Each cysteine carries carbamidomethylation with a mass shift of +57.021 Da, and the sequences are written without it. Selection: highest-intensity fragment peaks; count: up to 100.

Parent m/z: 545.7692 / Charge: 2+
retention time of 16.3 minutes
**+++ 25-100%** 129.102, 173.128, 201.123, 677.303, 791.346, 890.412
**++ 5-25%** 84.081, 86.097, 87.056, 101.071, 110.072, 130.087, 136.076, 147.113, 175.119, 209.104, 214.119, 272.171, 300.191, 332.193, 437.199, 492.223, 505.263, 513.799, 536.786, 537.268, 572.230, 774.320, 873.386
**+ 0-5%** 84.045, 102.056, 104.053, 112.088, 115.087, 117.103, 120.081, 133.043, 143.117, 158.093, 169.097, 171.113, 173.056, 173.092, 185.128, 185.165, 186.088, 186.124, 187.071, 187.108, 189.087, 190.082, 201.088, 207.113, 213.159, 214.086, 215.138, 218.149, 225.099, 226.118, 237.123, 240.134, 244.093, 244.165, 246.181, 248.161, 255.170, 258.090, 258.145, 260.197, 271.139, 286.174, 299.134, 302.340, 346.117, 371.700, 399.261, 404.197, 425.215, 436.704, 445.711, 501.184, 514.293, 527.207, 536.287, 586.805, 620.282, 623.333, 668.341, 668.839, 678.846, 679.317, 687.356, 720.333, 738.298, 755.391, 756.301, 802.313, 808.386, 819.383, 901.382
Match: SLVNGQCGGAK (0.99)
Mods: only the fixed ones | Chemical formula: C43H75N15O16S | Theoretical neutral mass: 1089.5237 Da | Error: +0.1 ppm | Share of listed intensity explained: 71% | Backbone bonds with an ion: 8 of 10 | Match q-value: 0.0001
Matched peaks: 84.045 Q-NH3 immonium, 84.081 K-NH3 immonium, 86.097 L/I immonium, 87.056 N immonium, 101.071 Q immonium, 129.102 y1-H2O, 130.087 y1-NH3, 133.043 C(cam) immonium, 147.113 y1, 158.093 internal GQ-CO, 173.128 a2, 185.165 internal LV-CO, 186.088 internal GQ, 186.124 internal VN-CO, 201.123 b2, 213.159 internal LV, 214.119 internal VN, 218.149 y2, 258.145 y3-NH3, 271.139 internal VNG, 300.191 b3, 332.193 y4, 346.117 internal GQC, 437.199 y9-NH3^2, 445.711 y9^2, 492.223 y5, 620.282 y6, 677.303 y7, 774.320 y8-NH3, 791.346 y8, 873.386 b9, 890.412 y9

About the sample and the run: Enzyme used for proteolysis: trypsin.